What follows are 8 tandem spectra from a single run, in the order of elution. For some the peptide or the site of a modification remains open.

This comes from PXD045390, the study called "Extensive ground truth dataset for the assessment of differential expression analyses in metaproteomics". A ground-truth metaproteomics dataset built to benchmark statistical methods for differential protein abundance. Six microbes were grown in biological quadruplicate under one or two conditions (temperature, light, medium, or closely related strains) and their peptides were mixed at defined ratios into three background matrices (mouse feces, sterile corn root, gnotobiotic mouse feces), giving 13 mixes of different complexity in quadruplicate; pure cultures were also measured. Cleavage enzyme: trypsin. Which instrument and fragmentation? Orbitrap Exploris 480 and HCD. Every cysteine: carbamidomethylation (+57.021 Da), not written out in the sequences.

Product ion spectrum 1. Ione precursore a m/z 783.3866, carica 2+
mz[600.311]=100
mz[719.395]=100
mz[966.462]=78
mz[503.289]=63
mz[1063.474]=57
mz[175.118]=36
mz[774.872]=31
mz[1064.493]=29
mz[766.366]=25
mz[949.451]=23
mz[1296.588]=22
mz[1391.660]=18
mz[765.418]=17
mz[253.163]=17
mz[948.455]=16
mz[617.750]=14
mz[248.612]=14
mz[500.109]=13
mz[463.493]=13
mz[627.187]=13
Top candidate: LRNTDQGYDNTLR
Probability correct: 0.90
Formula: C64H104N22O24; Theoretical neutral mass: 1564.7594 Da
Ions assigned:
m/z 600.311: b5+
m/z 966.462: y8+
m/z 503.289: y4+
m/z 1063.474: b9+
m/z 175.118: y1+
m/z 774.872: parent-NH3++
m/z 949.451: y8-NH3+
m/z 1296.588: y11+
m/z 1391.660: b12+
m/z 253.163: b2-NH3+
m/z 948.455: b8+

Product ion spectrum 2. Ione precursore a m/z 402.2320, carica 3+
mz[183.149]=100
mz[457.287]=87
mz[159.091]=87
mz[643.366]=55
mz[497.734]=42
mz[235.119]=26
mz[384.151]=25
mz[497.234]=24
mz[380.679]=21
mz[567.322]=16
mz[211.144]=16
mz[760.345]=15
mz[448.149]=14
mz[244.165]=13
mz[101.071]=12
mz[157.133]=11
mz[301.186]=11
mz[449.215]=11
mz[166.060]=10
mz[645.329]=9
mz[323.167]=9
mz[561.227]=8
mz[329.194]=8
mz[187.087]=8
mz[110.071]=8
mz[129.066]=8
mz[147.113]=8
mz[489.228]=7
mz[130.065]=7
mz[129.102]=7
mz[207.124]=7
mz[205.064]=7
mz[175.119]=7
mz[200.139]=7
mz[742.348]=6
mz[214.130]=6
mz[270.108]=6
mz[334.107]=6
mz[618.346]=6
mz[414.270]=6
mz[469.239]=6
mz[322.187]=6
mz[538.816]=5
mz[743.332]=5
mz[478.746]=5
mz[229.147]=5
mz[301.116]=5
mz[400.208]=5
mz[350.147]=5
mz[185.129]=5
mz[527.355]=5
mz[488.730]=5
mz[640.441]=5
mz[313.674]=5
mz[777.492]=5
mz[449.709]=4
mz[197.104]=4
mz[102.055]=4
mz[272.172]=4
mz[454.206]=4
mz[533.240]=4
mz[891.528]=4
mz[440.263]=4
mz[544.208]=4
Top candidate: AGGQNHILLGPK
Probability correct: 0.90
Formula: C53H89N17O15; Theoretical neutral mass: 1203.6724 Da
Ions assigned:
m/z 567.322: y11++
m/z 244.165: y2+
m/z 101.071: a2+
m/z 301.186: y3+
m/z 110.071: immonium H
m/z 129.066: b2+
m/z 147.113: y1+
m/z 129.102: y1-H2O+
m/z 414.270: y4+
m/z 538.816: y10++
m/z 527.355: y5+
m/z 640.441: y6+
m/z 777.492: y7+
m/z 891.528: y8+
Probable second peptide in the scan: M(+15.99)GENIWGRPK/3 at m/z 401.87, with b2+ 205.064, b3+ 334.107, b4+ 448.149, y4+ 457.287, y5+ 643.366

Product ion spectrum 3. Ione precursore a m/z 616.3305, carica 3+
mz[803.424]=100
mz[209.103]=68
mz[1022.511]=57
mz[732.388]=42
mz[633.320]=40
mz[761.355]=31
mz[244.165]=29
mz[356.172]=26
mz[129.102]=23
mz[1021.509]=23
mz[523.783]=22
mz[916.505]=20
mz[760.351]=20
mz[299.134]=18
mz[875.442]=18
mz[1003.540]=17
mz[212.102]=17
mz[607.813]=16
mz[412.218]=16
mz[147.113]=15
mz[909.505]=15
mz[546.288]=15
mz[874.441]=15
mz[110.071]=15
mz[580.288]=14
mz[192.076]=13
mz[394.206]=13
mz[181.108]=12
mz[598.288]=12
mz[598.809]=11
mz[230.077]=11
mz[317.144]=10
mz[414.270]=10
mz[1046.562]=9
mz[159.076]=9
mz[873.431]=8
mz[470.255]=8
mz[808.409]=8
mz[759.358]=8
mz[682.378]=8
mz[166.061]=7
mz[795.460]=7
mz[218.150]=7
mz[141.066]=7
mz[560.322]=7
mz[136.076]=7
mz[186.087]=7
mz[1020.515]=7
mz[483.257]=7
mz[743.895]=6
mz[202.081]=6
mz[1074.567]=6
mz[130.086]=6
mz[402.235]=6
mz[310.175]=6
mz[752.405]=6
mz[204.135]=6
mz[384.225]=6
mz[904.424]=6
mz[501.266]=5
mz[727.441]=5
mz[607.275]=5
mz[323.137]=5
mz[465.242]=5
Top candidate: QGASDAVVAPAKHPEITR
Probability correct: 0.30
Also possible: QGASDAVVAPAKHPELTR (confidence 0.30)
Ions assigned for the leading candidate:
m/z 607.813: b13-H2O++
m/z 110.071: immonium H
m/z 560.322: y10++
m/z 186.087: b2+
m/z 743.895: y14-NH3++
m/z 752.405: y6+
m/z 501.266: y4-NH3+
Probable second peptide in the scan: GTASIAVSGGSTPK/2 at m/z 616.83, with y1+ 147.113, b2+ 159.076, y2+ 244.165, b4+ 317.144, y6+ 546.288, y7+ 633.320, y8+ 732.388, y9+ 803.424, y10+ 916.505, y11+ 1003.540

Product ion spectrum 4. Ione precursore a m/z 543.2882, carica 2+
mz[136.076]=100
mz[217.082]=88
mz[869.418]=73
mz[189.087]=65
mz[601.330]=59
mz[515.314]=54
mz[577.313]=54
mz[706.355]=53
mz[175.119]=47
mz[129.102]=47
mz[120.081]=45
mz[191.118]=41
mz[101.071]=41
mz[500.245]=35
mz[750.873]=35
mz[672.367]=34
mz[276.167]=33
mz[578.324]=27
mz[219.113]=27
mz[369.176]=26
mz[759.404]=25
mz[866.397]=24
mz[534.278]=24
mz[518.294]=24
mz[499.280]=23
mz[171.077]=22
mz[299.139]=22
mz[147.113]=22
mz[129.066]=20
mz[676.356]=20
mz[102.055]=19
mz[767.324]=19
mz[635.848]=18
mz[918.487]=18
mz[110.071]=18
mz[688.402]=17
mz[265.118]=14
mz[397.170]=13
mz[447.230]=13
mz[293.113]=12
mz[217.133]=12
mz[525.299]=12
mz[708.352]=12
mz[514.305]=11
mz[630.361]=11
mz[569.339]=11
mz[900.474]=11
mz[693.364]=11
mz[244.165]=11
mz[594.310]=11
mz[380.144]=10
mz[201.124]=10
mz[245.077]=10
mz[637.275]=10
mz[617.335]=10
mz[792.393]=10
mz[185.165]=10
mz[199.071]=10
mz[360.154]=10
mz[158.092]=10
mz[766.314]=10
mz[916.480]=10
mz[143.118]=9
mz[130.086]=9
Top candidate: QGDIAPLDTR
Probability correct: 0.90
Formula: C45H76N14O17; Theoretical neutral mass: 1084.5513 Da
Ions assigned:
m/z 601.330: y5+
m/z 175.119: y1+
m/z 101.071: a1+
m/z 672.367: y6+
m/z 276.167: y2+
m/z 534.278: parent-H2O++
m/z 397.170: b4-NH3+
m/z 900.474: y8+
m/z 792.393: b8-H2O+
m/z 158.092: a2+

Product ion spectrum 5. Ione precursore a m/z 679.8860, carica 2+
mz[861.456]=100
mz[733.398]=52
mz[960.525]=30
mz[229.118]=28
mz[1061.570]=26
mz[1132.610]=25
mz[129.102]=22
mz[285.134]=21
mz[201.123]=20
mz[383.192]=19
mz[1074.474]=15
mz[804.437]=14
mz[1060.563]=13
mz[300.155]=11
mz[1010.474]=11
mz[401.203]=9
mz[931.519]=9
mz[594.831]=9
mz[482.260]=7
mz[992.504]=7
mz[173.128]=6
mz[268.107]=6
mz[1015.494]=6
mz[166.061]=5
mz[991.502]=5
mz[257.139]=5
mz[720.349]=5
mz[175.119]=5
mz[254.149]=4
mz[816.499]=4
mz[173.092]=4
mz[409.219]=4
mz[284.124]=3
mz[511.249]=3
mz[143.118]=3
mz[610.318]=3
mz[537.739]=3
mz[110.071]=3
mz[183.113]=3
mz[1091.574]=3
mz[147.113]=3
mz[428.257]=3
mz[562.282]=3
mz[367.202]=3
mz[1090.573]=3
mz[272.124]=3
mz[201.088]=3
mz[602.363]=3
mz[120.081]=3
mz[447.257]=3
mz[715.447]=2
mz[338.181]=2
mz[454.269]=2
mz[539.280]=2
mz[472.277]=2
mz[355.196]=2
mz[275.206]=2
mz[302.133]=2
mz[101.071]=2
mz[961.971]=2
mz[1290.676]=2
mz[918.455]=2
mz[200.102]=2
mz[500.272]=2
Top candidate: GLKEDTINVTLR
Probability correct: 0.90
Formula: C58H103N17O20; Theoretical neutral mass: 1357.7565 Da
Ions assigned:
m/z 1060.563: y9+
m/z 931.519: y8+
m/z 594.831: y10++
m/z 175.119: y1+
m/z 816.499: y7+
m/z 143.118: a2+
m/z 428.257: b4+
m/z 602.363: y5+
m/z 715.447: y6+
Probable second peptide in the scan: VEATVGAPQVAYR/2 at m/z 680.86, with b2+ 229.118, b3+ 300.155, y2+ 338.181, b4+ 401.203, y3+ 409.219, b5+ 500.272, y6+ 733.398, y7+ 804.437, y8+ 861.456, y9+ 960.525, y10+ 1061.570, y11+ 1132.610

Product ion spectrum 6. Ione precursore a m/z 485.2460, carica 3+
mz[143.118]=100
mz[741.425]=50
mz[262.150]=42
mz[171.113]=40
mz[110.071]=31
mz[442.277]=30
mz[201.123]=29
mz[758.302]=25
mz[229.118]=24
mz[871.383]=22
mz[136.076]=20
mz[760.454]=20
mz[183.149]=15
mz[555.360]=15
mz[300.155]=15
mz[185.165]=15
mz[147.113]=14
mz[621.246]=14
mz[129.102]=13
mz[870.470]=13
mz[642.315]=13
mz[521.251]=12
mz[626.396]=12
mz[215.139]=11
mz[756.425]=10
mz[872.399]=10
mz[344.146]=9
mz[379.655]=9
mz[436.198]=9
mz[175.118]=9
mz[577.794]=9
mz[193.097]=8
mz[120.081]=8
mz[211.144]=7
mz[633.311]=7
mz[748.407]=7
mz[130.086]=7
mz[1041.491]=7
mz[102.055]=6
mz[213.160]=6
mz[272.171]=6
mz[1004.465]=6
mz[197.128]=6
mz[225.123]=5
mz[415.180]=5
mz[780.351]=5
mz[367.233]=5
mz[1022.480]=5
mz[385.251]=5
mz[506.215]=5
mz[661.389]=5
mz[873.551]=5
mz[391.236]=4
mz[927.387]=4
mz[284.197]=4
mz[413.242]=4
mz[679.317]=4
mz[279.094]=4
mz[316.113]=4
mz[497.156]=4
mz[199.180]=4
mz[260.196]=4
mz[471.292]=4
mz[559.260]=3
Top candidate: AVELGILHDEDSR
Probability correct: 0.99
Formula: C61H100N18O23; Theoretical neutral mass: 1452.7209 Da
Ions assigned:
m/z 143.118: a2+
m/z 262.150: y2+
m/z 171.113: b2+
m/z 110.071: immonium H
m/z 758.302: y6+
m/z 871.383: y7+
m/z 300.155: b3+
m/z 621.246: y5+
m/z 642.315: y11++
m/z 521.251: y9++
m/z 379.655: y6++
m/z 436.198: y7++
m/z 175.118: y1+
m/z 577.794: y10++
m/z 633.311: y11-H2O++
m/z 1041.491: y9+
m/z 102.055: immonium E
m/z 506.215: y4+
m/z 284.197: int. LGI
m/z 413.242: b4+
Probable second peptide in the scan: VEDALGLPR/2 at m/z 485.27, with b2+ 229.118, y2+ 272.171, b3+ 344.146, b4+ 415.180, y4+ 442.277, y5+ 555.360, y6+ 626.396, y7+ 741.425, y8+ 870.470

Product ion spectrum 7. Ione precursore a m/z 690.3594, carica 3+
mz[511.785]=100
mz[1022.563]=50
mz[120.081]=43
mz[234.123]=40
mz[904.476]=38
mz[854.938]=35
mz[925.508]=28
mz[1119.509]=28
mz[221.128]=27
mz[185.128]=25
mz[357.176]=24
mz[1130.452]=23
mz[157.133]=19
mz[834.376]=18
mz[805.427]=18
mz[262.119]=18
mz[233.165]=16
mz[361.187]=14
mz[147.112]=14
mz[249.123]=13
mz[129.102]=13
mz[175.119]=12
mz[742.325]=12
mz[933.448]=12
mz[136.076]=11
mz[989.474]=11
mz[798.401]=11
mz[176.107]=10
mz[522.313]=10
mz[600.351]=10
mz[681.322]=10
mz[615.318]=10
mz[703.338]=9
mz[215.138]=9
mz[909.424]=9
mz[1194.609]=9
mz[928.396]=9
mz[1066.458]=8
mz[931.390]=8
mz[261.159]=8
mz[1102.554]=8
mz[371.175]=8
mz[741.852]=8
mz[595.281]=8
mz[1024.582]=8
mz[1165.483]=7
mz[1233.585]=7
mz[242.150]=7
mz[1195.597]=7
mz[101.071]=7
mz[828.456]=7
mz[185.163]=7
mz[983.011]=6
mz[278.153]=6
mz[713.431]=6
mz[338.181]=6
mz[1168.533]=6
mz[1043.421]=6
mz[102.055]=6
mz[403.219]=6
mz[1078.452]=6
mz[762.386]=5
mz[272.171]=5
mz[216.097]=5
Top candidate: NFVLLVRDEESKEFSEK
Probability correct: 0.90
Formula: C92H145N23O31; Theoretical neutral mass: 2068.0477 Da
Ions assigned:
m/z 120.081: immonium F
m/z 234.123: a2+
m/z 904.476: y15++
m/z 854.938: y14++
m/z 262.119: b2+
m/z 361.187: b3+
m/z 147.112: y1+
m/z 129.102: y1-H2O+
m/z 798.401: y13++
m/z 741.852: y12++
m/z 102.055: immonium E
Probable second peptide in the scan: LAGDPPDISLQPR/2 at m/z 689.87, with y1+ 175.119, b2+ 185.128, b3+ 242.150, y2+ 272.171, b4+ 357.176, y6+ 713.431, y7+ 828.456, y8+ 925.508, y9+ 1022.563, y11+ 1194.609

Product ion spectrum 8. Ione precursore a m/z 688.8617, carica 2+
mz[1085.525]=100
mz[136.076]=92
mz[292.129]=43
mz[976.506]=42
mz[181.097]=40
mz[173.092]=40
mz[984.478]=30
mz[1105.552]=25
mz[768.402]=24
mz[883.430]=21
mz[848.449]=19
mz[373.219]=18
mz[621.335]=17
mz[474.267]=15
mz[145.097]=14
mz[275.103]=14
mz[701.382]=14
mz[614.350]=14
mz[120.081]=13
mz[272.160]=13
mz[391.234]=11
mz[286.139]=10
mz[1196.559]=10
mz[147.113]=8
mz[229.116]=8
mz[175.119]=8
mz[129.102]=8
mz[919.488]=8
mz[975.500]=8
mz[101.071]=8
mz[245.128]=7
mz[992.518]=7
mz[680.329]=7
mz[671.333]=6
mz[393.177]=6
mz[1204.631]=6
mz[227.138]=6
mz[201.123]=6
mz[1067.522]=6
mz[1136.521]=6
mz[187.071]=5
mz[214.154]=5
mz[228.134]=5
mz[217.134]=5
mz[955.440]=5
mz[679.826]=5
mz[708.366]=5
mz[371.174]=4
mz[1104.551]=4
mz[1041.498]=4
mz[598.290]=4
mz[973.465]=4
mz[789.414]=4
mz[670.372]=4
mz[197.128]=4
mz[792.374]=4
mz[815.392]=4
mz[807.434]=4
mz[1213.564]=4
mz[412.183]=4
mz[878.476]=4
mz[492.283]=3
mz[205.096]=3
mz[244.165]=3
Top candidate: TAVEGAFSPADLAK
Probability correct: 0.90
Formula: C61H97N15O21; Theoretical neutral mass: 1375.6983 Da
Ions assigned:
m/z 976.506: y10+
m/z 173.092: b2+
m/z 1105.552: y11+
m/z 848.449: y8+
m/z 145.097: a2+
m/z 701.382: y7+
m/z 614.350: y6+
m/z 120.081: immonium F
m/z 272.160: b3+
m/z 286.139: int. VEG
m/z 147.113: y1+
m/z 129.102: y1-H2O+
m/z 919.488: y9+
m/z 201.123: y2-NH3+
m/z 244.165: a3+
Probable second peptide in the scan: YQTTDFFTPTR/2 at m/z 688.83, with y1+ 175.119, b2+ 292.129, y3+ 373.219, b3+ 393.177, y4+ 474.267, y5+ 621.335, y6+ 768.402, y7+ 883.430, y8+ 984.478, y9+ 1085.525